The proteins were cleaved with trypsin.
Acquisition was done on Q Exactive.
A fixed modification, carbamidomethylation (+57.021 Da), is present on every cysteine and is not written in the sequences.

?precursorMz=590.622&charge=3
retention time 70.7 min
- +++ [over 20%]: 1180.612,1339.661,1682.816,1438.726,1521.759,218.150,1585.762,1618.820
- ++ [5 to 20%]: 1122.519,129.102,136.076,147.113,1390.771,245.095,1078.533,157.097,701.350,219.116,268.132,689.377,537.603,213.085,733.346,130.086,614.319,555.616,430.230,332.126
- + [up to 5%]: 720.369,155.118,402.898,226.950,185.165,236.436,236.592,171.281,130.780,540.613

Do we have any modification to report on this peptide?
Yes. On the peptide: oxidation on M3.

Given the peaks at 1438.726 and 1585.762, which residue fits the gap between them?
Spacing 147.036 -> methionine (M) with oxidation, residue mass 147.035.

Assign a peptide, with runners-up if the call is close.
#1 SPM[+15.9949]VGTFYRTPSPDAK (0.99)

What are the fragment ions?
129.102: y_1-H2O; 130.086: y_1-NH3; 136.076: imm Y; 147.113: y_1; 157.097: a_2; 213.085: PD internal; 218.150: y_2; 245.095: PM[+15.9949] internal; 332.126: b_3; 430.230: y_4; 614.319: y_6; 1339.661: y_12; 1438.726: y_13; 1521.759: y_14-CH4SO; 1585.762: y_14; 1618.820: y_15-CH4SO; 1682.816: y_15

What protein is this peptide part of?
Biotin carboxyl carrier protein of acetyl-CoA carboxylase (accB, A0A0F6B7H4, Salmonella typhimurium), residues 85 to 100; number of other genes with the same peptide: 1.